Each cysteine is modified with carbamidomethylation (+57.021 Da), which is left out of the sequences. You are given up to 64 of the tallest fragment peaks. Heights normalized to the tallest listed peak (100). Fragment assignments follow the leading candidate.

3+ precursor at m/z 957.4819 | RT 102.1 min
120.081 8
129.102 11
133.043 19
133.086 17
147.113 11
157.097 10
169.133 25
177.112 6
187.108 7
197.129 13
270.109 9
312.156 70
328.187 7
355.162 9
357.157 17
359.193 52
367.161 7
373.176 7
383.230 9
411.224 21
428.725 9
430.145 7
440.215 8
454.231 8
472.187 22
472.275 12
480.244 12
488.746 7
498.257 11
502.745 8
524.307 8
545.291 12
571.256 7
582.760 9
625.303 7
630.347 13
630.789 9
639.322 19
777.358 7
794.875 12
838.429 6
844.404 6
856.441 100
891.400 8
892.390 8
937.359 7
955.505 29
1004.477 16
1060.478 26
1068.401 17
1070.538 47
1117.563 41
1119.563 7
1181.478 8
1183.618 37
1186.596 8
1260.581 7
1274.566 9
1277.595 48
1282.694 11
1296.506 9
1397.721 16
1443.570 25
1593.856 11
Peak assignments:
147.113 → y1+
359.193 → y3+
472.275 → y4+
630.347 → y6+
856.441 → y8+
428.725 → y8++
955.505 → y9+
1070.538 → y10+
1183.618 → y11+
1282.694 → y12+
1397.721 → y13+
1593.856 → y15+
270.109 → b3+
777.358 → b8+
891.400 → b9+
1004.477 → b10+
502.745 → b10++
1117.563 → b11+
1277.595 → b12+
794.875 → b15++
844.404 → b16++
129.102 → y1-H2O+
838.429 → y8-H2O+
1260.581 → b12-NH3+
630.789 → b12-NH3++
169.133 → internal PV-CO
197.129 → internal PV
312.156 → internal PVD
328.187 → internal DVL
357.157 → internal CPV
411.224 → internal PVDV
472.187 → internal CPVD
498.257 → internal PEGTL
524.307 → internal PVDVL
133.043 → imm. C(cam)
Best hit: GPDGELHANLLCPVDVLDVPEGTLPDK
Reliability: almost certain
Chemical formula: C125H200N32O43S
Calculated monoisotopic mass: 2869.4168 Da
Bonds covered: 16 of 26
Observed mass: 2869.424 Da

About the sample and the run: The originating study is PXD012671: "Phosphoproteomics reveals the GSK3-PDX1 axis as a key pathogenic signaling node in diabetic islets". The study covers Homo sapiens and Mus musculus. Experimental condition: material: pancreatic islets. Digestion enzyme: trypsin. MS instrument: Q Exactive | fragmentation: HCD.